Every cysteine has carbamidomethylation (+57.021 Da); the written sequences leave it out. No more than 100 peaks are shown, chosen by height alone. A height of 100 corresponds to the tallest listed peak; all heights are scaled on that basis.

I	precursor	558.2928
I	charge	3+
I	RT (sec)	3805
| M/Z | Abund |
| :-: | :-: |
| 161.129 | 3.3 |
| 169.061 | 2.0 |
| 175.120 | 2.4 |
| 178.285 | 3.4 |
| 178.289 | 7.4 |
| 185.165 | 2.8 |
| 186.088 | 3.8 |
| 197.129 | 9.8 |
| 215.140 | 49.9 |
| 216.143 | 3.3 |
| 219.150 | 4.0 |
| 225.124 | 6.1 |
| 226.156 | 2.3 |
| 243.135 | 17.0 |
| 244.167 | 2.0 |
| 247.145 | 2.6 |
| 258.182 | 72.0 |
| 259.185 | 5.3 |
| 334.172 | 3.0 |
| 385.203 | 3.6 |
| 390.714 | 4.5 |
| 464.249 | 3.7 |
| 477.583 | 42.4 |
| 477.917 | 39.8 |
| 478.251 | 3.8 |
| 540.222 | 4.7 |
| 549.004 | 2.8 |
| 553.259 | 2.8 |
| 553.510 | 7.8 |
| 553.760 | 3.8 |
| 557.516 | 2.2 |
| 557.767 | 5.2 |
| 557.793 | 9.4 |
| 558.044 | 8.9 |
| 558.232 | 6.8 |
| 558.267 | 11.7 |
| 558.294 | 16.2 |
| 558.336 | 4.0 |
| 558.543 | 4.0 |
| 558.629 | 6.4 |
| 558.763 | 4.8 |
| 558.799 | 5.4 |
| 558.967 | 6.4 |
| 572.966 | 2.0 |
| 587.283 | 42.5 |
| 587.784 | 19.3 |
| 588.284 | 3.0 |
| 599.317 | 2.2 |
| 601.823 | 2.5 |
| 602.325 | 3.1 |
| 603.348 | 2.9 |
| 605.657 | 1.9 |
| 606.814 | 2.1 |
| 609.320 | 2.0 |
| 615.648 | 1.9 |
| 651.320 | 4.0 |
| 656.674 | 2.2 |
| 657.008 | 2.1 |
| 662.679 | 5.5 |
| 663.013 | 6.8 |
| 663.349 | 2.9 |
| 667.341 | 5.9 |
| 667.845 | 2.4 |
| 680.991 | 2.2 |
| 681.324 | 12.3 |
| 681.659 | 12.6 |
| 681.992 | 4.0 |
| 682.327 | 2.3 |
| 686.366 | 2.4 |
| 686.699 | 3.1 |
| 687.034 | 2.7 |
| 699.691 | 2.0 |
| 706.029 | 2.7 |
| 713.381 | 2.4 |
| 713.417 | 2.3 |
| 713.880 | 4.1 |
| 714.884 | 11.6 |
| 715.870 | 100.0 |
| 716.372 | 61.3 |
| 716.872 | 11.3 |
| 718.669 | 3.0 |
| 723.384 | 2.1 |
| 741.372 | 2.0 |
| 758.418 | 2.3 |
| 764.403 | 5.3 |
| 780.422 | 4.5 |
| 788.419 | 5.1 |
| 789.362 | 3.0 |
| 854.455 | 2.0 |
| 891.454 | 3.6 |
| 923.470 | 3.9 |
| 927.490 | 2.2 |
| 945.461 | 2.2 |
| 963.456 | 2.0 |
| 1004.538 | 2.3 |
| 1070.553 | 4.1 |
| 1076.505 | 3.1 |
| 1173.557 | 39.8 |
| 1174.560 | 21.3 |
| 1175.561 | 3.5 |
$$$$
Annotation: -
Call: no confident match
Precursor neutral mass: 1671.857 Da

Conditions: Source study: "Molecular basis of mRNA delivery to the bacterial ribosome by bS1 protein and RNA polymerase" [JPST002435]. The material is from Escherichia coli. Sample details: fraction: peptide SEC fraction 9. Protein cleavage by trypsin. Spectra were acquired by HCD fragmentation; the instrument was Orbitrap Fusion Lumos.